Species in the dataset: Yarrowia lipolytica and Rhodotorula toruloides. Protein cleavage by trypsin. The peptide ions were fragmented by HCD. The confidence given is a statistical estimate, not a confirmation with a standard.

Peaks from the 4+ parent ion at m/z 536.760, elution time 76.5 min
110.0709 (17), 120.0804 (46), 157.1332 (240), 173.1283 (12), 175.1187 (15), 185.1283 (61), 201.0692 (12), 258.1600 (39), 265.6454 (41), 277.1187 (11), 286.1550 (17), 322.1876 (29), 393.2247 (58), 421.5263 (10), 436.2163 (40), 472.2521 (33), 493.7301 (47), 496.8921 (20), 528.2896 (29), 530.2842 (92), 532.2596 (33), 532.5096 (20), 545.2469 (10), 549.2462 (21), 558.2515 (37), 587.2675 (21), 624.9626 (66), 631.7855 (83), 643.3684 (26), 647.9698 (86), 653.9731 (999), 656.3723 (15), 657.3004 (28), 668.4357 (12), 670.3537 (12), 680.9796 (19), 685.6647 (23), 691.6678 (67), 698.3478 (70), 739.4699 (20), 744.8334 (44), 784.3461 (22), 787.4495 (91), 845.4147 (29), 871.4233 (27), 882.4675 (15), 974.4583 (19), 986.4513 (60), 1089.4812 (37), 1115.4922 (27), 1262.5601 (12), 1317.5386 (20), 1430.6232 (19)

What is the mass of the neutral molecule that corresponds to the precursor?
It is 2143.011 Da, since (m/z − 1.00728) × 4 gives that value.

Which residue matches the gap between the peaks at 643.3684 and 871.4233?
The two peaks differ by 228.0549; this matches cysteine (C) with N-ethylmaleimide, residue mass 228.0569.

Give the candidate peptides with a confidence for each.
ALSLRDPEFEDC[Nethylmaleimide]LHAFR
Posterior probability: 99%

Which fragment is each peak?
175.12  y(1) +R
322.19  y(2) +F
393.22  y(3) +A
530.28  y(4) +H
265.65  y(4)++
643.37  y(5) +L
871.42  y(6) +C[Nethylmaleimide]
436.22  y(6)++
986.45  y(7) +D
493.73  y(7)++
1115.49  y(8) +E
558.25  y(8)++
1262.56  y(9) +F
631.79  y(9)++
421.53  y(9)+++
744.83  y(11)++ +PE
496.89  y(11)+++
587.27  y(13)+++ +RD
624.96  y(14)+++ +L
653.97  y(15)+++ +S
691.67  y(16)+++ +L
185.13  b(2) +AL
656.37  b(6)
882.47  b(8) +PE
549.25  y(8)-H2O++
157.13  a(2)
532.26  p-H2O++++
532.51  p-NH3++++
277.12  int. EF
472.25  int. SLRD
110.07  H immonium
120.08  F immonium

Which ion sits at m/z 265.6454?
The signal at m/z 265.6454 corresponds to y(4)++, namely the last 4 residues (HAFR), charge 2+.

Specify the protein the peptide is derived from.
Non-structural maintenance of chromosomes element 1 homolog (FGENESH: predicted gene_1.438, A0A0K3C7C2, Rhodotorula toruloides), residues 973 to 989 (shared; other genes: 6).

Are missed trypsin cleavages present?
missed=1; after R5.

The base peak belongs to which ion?
At m/z 653.9731: y(15)+++, corresponding to the last 15 residues (SLRDPEFEDCLHAFR), charge 3+.